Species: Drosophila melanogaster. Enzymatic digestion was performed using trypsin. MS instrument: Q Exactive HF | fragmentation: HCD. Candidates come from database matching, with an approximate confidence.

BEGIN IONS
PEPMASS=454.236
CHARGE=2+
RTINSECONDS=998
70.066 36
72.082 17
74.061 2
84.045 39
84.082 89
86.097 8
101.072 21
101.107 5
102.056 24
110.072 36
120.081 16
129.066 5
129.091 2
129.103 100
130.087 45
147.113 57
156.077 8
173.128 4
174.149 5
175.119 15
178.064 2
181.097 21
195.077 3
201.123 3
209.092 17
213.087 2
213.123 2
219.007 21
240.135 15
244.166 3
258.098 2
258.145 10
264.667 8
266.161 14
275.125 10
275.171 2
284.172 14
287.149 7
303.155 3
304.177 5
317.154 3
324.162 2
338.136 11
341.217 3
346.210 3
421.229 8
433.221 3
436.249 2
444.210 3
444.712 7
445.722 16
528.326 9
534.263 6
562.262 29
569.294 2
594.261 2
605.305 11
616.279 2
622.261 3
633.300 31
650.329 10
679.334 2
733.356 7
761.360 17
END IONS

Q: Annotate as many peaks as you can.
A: {"147.113": "y1 +K", "275.171": "y2 +Q", "346.210": "y3 +A", "304.177": "b2 +FR", "433.221": "b3 +E", "562.262": "b4 +E", "633.300": "b5 +A", "317.154": "b5++", "761.360": "b6 +Q", "129.103": "y1-H2O", "130.087": "y1-NH3", "258.145": "y2-NH3", "287.149": "b2-NH3", "616.279": "b5-NH3", "605.305": "a5", "445.722": "precursor-NH3++", "84.045": "imm(E-H2O)", "84.082": "imm(K-NH3)", "101.072": "imm(Q)", "101.107": "imm(K)", "102.056": "imm(E)", "120.081": "imm(F)"}

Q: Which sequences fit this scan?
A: FREEAQK
Certainty: 0.98

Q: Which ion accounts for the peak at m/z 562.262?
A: m/z 562.262, ion b4, the first 4 residues (FREE), charge 1+.